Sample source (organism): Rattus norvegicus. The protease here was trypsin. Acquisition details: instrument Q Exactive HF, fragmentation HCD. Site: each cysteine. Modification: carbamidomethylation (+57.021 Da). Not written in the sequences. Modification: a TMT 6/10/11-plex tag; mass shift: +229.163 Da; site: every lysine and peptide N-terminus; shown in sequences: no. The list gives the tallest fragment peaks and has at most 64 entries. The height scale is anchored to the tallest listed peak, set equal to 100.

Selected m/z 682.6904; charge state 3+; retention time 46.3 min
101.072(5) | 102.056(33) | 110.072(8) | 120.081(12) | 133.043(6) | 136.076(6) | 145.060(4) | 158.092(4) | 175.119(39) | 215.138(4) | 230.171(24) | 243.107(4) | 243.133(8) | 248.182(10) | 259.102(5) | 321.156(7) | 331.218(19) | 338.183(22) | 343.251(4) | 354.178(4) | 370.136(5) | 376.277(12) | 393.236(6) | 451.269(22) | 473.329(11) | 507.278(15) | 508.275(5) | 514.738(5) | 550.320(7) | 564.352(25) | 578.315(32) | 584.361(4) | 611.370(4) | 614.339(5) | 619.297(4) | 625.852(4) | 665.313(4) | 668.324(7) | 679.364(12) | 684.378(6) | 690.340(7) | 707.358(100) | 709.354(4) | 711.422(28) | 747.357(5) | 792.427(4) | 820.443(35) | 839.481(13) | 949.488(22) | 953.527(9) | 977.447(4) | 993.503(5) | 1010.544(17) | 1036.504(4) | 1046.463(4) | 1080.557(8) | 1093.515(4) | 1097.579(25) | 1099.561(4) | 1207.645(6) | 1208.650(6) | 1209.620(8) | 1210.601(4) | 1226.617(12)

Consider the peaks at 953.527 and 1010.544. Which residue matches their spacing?
The peaks are 57.017 apart, matching glycine (G) with residue mass 57.021.

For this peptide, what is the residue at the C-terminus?
R = arginine.

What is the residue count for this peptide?
Residues: 15.

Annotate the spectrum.
- 175.12: y1
- 338.18: y2
- 451.27: y3
- 564.35: y4
- 711.42: y5
- 839.48: y6
- 953.53: y7
- 1010.54: y8
- 1097.58: y9
- 1226.62: y10
- 393.24: b1
- 507.28: b2
- 578.32: b3
- 707.36: b4
- 820.44: b5
- 949.49: b6
- 158.09: y1-17
- 321.16: y2-17
- 1080.56: y9-17
- 550.32: a3
- 679.36: a4
- 145.06: internal SG
- 215.14: internal EL-28
- 243.13: internal EL
- 259.10: internal SGN
- 101.07: Q immonium
- 102.06: E immonium
- 120.08: F immonium
- 136.08: Y immonium
- 230.17: cleaved tag

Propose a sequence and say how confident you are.
YNAELESGNQFLLYR (prob. 99%)

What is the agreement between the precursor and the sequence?
theoretical_mz=682.6880; error=+3.6 ppm.